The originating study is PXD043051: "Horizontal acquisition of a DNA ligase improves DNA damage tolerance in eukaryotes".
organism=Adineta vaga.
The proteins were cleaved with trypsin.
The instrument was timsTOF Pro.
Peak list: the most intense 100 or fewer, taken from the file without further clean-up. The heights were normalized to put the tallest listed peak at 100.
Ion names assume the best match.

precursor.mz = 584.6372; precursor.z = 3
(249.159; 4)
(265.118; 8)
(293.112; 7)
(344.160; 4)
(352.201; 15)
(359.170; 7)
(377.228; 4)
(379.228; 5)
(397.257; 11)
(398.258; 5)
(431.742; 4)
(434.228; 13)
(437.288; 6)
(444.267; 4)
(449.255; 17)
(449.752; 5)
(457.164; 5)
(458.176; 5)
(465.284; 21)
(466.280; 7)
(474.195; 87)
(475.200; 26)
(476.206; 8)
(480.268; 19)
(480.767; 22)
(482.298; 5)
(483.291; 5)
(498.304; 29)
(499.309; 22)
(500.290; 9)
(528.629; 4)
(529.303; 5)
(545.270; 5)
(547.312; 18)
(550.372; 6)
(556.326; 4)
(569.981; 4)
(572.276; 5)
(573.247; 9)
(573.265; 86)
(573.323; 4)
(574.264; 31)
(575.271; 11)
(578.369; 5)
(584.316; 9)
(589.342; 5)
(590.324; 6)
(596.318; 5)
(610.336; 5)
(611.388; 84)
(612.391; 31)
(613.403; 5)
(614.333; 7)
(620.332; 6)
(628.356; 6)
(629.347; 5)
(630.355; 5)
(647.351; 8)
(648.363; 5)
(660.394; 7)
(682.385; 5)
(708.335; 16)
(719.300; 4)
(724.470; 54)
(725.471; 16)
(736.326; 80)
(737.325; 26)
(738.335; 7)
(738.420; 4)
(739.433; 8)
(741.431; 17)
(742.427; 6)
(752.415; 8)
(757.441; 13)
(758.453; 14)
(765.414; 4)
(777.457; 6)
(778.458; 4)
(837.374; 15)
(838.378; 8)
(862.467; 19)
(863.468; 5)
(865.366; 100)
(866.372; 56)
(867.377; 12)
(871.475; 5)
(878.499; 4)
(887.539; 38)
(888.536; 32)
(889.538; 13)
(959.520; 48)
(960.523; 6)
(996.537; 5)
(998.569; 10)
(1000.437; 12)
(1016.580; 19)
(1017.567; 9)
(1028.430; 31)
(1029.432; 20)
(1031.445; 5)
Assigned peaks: internal YE-CO at 265.118; internal YE at 293.112; internal LTH at 352.201; b3 at 359.170; y3 at 397.257; y3 iso1 at 398.258; y7²⁺ at 444.267; b4-NH3 at 457.164; internal ILTH at 465.284; b4 at 474.195; b4 iso1 at 475.200; b4 iso2 at 476.206; y4 at 498.304; a5 at 545.270; b5 at 573.265; b5 iso1 at 574.264; b5 iso2 at 575.271; y9²⁺ at 590.324; y5 at 611.388; y5 iso1 at 612.391; a6 at 708.335; b6-NH3 at 719.300; y6 at 724.470; y6 iso1 at 725.471; b6 at 736.326; b6 iso1 at 737.325; a7 at 837.374; a7 iso1 at 838.378; b7 at 865.366; b7 iso1 at 866.372; b7 iso2 at 867.377; y7 at 887.539; y7 iso1 at 888.536; y7 iso2 at 889.538; y8-H2O at 998.569; a8 at 1000.437; y8 at 1016.580; b8 at 1028.430; b8 iso1 at 1029.432
Proposed peptide: RSDDVYEYILTHLK [0.99]
PTMs: none | Formula: C79H122N20O25 | Theoretical neutral mass: 1750.8890 Da | Cleavages seen: 9 of 13 | Precursor neutral mass: 1750.890 Da